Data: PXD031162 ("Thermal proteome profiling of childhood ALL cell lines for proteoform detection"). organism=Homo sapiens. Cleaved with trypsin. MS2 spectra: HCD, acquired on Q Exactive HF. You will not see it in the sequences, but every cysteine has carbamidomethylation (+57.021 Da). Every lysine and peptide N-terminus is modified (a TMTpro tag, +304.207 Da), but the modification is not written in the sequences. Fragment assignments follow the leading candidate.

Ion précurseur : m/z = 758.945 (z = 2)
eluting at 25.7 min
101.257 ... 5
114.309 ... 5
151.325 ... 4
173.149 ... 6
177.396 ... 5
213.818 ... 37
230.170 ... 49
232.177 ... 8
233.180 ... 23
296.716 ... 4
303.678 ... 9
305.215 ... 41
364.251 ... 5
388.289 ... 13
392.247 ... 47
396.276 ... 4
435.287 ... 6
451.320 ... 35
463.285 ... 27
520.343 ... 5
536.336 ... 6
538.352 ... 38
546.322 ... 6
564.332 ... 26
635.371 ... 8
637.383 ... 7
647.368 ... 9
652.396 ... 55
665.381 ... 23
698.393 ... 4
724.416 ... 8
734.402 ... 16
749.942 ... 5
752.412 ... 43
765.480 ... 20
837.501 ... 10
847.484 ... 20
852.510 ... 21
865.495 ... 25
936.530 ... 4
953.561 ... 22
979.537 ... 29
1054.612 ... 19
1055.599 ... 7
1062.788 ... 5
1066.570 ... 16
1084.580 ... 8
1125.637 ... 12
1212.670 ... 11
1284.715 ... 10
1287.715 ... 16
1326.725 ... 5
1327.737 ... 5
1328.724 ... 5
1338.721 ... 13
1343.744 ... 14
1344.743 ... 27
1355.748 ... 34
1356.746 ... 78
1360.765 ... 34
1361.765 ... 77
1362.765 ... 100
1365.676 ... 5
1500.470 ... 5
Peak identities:
ion	m/z
cleaved tag	305.215
a1	364.251
b1	392.247
a2	435.287
y1	451.320
b2	463.285
y2-H2O	520.343
a3	536.336
y2	538.352
b3-H2O	546.322
b3	564.332
y3-NH3	635.371
a4	637.383
b4-H2O	647.368
y3	652.396
b4	665.381
a5	724.416
b5-H2O	734.402
precursor-H2O^2	749.942
b5	752.412
y4	765.480
a6	837.501
b6-H2O	847.484
y5	852.510
b6	865.495
y6-NH3	936.530
y6	953.561
b7	979.537
y7	1054.612
b8	1066.570
y8	1125.637
Putative peptide: SATTSLNSK (confident, 99%)
PTMs: only the fixed ones | Molecular formula: C52[13C]14H115N13[15N]4O22 | Calculated mass: 1515.8754 Da | Matched intensity: 49% | Cleavages seen: 8 of 8 | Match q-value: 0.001 | Protein: T-complex protein 1 subunit delta (CCT4, P50991) | Residues: 166-174 | Termini: one end was not made by the enzyme | Order not shown by the fragments: none